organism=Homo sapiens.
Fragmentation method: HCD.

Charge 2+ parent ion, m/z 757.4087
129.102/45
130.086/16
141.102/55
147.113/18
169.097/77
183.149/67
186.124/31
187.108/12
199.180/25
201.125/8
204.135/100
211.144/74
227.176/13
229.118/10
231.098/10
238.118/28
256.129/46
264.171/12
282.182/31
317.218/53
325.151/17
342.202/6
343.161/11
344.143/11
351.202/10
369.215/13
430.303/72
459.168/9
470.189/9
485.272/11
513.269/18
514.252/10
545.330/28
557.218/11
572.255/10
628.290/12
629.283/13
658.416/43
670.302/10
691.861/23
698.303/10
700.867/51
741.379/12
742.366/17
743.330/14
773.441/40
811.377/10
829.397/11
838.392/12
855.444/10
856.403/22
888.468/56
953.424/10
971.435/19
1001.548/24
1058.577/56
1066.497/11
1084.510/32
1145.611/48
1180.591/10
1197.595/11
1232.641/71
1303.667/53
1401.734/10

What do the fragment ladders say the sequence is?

The neutral mass of the precursor (m/z 757.4087, 2+) is 1512.803 Da.

y ions: C-terminus first, starting mass water plus a proton (19.018):
y1 147.113: +128.095 = K
y2 204.135: +57.022 = G
y3 317.218: +113.083 = L/I
y4 430.303: +113.085 = L/I
y5 545.330: +115.027 = D
y6 658.416: +113.086 = L/I
y7 773.441: +115.025 = D
y8 888.468: +115.027 = D
y9 1001.548: +113.080 = L/I
y10 1058.577: +57.029 = G
y11 1145.611: +87.034 = S
y12 1232.641: +87.030 = S
y13 1303.667: +71.026 = A
From the last y ion to the whole peptide (MH+): 210.14 = perhaps L/I + P (order unknown)

For the b series, read from the N-terminus and start from a proton (1.007):
b2 211.144: +210.137 = perhaps L/I + P (order unknown)
b3 282.182: +71.038 = A
b4 369.215: +87.033 = S
b6 513.269: +144.054 = perhaps G + S (order unknown)
b8 741.379: +228.110 = perhaps D + L/I, or E + V, or M + P (order unknown)
b9 856.403: +115.024 = D
b11 1084.510: +228.107 = perhaps D + L/I, or E + V, or M + P (order unknown)
b12 1197.595: +113.085 = L/I
The whole peptide (MH+ - H2O) lies 298.20 above the last b ion, matching an open gap

The steps fix <gap 210.137>ASSGLDDLDLLGK, where a mass stands for residues that they leave open. Read L as L or I.

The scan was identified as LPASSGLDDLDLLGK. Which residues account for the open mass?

210.137 = LP (calculated 210.137)
Whole peptide: calculated 1512.804 Da, measured 1512.803.

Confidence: almost certain
Assignments: 204.135 -> y2, 169.097 -> int. PA, 211.144 -> b2, 430.303 -> y4, 1232.641 -> y12, 183.149 -> a2, 1058.577 -> y10, 888.468 -> y8, 141.102 -> int. PA-CO, 1303.667 -> y13, 317.218 -> y3, 700.867 -> y14 2+, 1145.611 -> y11, 256.129 -> int. PAS, 129.102 -> y1-H2O, 658.416 -> y6, 773.441 -> y7, 1084.510 -> b11, 186.124 -> y2-H2O, 282.182 -> b3, 238.118 -> int. PAS-H2O, 545.330 -> y5, 199.180 -> int. LL-CO, 1001.548 -> y9, 691.861 -> y14-H2O 2+, 856.403 -> b9, 513.269 -> b6, 147.113 -> y1, 130.086 -> y1-NH3, 227.176 -> int. LL, 369.215 -> b4, 187.108 -> y2-NH3, 838.392 -> b9-H2O, 741.379 -> b8, 264.171 -> b3-H2O, 485.272 -> a6, 344.143 -> int. LDD, 1197.595 -> b12, 343.161 -> int. PASS, 1066.497 -> b11-H2O, 351.202 -> b4-H2O, 229.118 -> int. LD, 201.125 -> int. LD-CO, 342.202 -> int. LDL